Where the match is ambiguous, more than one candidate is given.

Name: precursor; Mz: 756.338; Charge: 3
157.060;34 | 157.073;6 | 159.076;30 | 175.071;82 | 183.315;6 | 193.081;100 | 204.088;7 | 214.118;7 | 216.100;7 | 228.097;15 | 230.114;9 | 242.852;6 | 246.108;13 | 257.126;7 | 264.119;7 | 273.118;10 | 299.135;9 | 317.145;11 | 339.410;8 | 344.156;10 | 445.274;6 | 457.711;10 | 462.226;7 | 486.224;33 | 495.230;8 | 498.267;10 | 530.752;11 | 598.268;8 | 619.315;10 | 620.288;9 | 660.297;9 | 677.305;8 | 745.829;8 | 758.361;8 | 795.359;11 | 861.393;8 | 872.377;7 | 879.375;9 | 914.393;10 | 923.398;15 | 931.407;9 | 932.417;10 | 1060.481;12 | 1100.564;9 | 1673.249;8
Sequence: SSTKTDGPSAGASNDNVSNAAAASS (confident, 99%)
Modified residues: none
Chemical formula: C87H143N29O42
Share of listed intensity explained: 73%
Bonds covered: 12 of 24
Measured neutral mass: 2265.992 Da
Residues whose order the peaks leave open: T3-D6, P8-S9, S13-N16, S18-A20
Peaks accounted for: 157.06 -> b2-H2O | 159.08 -> int(SA) | 175.07 -> b2 | 193.08 -> y2 | 214.12 -> int(NV) | 230.11 -> int(AAS) | 246.11 -> y3-H2O | 257.13 -> int(NAA) | 264.12 -> y3 | 273.12 -> int(ASN) | 317.15 -> y4-H2O | 344.16 -> int(SNAA) | 457.71 -> b10-H2O²⁺ | 486.22 -> b11-H2O²⁺ | 495.23 -> b11²⁺ | 530.75 -> b12²⁺ | 620.29 -> b6 | 660.30 -> y8-H2O | 677.31 -> b7 | 745.83 -> b16²⁺ | 795.36 -> b17²⁺ | 861.39 -> b9 | 931.41 -> b20²⁺ | 932.42 -> b10 | 1060.48 -> b12

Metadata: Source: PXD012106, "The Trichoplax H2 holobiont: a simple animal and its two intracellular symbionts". Sample from Trichoplax sp. H2. Recorded for this sample: material: whole animals. Proteins were cut into peptides with trypsin. For these measurements the instrument was Q Exactive and fragmentation was done by HCD.